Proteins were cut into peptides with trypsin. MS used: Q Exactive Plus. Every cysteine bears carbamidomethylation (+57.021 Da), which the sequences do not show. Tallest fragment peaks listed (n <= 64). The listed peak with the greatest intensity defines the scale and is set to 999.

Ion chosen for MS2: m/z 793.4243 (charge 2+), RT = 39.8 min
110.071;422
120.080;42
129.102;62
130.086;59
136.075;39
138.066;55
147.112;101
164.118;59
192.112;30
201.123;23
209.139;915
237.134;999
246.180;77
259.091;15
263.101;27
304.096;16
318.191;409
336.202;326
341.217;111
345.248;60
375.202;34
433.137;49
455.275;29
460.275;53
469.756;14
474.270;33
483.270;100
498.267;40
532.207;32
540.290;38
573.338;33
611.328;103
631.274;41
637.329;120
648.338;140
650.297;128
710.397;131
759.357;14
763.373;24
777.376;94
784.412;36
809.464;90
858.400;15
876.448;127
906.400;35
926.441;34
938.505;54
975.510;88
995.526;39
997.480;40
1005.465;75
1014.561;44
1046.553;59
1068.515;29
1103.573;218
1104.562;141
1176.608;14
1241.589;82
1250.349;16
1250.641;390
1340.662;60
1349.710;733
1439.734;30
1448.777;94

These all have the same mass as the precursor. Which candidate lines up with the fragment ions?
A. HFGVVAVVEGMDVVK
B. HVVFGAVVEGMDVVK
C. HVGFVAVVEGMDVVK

HVVFGAVVEGMDVVK (B). The number of matched b and y ions is 21 for A, 27 for B and 23 for C.

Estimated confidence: 99%
Explained peaks: imm. H 110.071 | imm. F 120.080 | y_1-H2O 129.102 | y_1-NH3 130.086 | y_1 147.112 | a_2 209.139 | b_2 237.134 | y_2 246.180 | GMD internal 304.096 | b_3-H2O 318.191 | b_3 336.202 | y_3 345.248 | VFGA internal 375.202 | EGMD internal 433.137 | a_4 455.275 | y_4 460.275 | b_9^2+ 469.756 | b_4 483.270 | b_10^2+ 498.267 | b_5 540.290 | b_6 611.328 | y_6 648.338 | b_7 710.397 | y_7 777.376 | precursor-H2O^2+ 784.412 | b_8 809.464 | y_8 876.448 | b_9 938.505 | y_9 975.510 | b_10 995.526 | y_10 1046.553 | y_11 1103.573 | b_12 1241.589 | y_12 1250.641 | b_13 1340.662 | y_13 1349.710 | b_14 1439.734 | y_14 1448.777
Probable co-eluting peptide: FDAGEAAYIPGMSMK (2+), giving b_2 263.101 | y_6 650.297 | y_8 926.441 | y_9 997.480 | y_10 1068.515